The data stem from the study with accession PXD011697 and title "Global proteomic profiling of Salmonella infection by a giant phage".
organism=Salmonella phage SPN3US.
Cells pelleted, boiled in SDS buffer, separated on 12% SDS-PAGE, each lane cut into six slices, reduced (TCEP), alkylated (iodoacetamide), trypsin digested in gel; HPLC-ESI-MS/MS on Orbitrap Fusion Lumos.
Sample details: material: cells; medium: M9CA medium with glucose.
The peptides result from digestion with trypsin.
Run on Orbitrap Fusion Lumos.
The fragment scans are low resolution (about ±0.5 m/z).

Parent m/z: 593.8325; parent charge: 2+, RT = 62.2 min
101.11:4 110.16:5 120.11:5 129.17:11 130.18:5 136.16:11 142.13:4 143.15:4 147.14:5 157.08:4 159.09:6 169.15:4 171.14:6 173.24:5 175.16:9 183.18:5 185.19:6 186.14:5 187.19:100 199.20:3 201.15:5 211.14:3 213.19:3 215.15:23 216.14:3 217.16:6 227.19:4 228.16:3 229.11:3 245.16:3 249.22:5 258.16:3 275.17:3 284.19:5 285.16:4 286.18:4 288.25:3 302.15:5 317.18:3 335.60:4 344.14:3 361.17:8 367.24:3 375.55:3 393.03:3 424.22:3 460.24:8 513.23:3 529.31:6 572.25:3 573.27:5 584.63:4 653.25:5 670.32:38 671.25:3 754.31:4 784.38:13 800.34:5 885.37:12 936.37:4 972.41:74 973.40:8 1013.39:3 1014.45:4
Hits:
  TISTNPLVWR (low)
  TLSTNPLVWR (low)
These differ only by I and L, which have the same mass.
Neutral mass: 1185.650 Da
Explained peaks (best match):
101.11 4 n/a
110.16 5 n/a
120.11 5 n/a
129.17 11 n/a
130.18 5 n/a
136.16 11 n/a
142.13 4 n/a
143.15 4 n/a
147.14 5 n/a
157.08 4 y1-H2O
159.09 6 immonium W
169.15 4 n/a
171.14 6 n/a
173.24 5 n/a
175.16 9 y1
183.18 5 n/a
185.19 6 n/a
186.14 5 n/a
187.19 100 a2
199.20 3 n/a
201.15 5 n/a
211.14 3 n/a
213.19 3 n/a
215.15 23 b2
216.14 3 n/a
217.16 6 n/a
227.19 4 n/a
228.16 3 n/a
229.11 3 n/a
245.16 3 n/a
249.22 5 n/a
258.16 3 n/a
275.17 3 n/a
284.19 5 b3-H2O
285.16 4 n/a
286.18 4 n/a
288.25 3 n/a
302.15 5 b3
317.18 3 n/a
335.60 4 n/a
344.14 3 y2-NH3
361.17 8 y2
367.24 3 n/a
375.55 3 n/a
393.03 3 n/a
424.22 3 n/a
460.24 8 y3
513.23 3 n/a
529.31 6 n/a
572.25 3 n/a
573.27 5 y4
584.63 4 n/a
653.25 5 n/a
670.32 38 y5
671.25 3 y5 13C
754.31 4 n/a
784.38 13 y6
800.34 5 n/a
885.37 12 y7
936.37 4 n/a
972.41 74 y8
973.40 8 y8 13C
1013.39 3 n/a
1014.45 4 n/a